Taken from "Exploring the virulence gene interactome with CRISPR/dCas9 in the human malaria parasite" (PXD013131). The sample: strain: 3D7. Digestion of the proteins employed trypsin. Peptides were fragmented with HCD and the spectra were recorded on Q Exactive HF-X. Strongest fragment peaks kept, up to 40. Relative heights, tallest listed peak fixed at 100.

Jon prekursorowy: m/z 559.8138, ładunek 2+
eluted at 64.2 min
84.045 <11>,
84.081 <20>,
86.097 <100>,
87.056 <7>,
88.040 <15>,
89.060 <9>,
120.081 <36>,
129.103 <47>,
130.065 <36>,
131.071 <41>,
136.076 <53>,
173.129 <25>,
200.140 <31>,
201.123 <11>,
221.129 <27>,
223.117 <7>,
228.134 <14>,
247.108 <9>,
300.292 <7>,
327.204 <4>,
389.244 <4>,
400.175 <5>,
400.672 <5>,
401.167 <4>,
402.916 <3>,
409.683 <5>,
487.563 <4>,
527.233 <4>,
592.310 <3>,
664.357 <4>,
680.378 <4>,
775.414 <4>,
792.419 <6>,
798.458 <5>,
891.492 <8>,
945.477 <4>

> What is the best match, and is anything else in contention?
NLVQQFLEK
Chance of being right: 0.98
Alternative assignments: none in contention

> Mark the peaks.
E-H2O immonium = 84.045, K-NH3 immonium = 84.081, L/I immonium = 86.097, a1 = 87.056, F immonium = 120.081, y1-H2O = 129.103, a2 = 200.140, b2 = 228.134, b3 = 327.204, y3 = 389.244, y5 = 664.357, y6 = 792.419, y7 = 891.492

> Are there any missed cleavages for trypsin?
Zero.

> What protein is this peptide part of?
Uncharacterized protein (PF3D7_1025900, A0A143ZYA5), residues 885 to 893.

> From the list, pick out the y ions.
y3, y5, y6 and y7.

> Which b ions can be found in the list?
b2 and b3.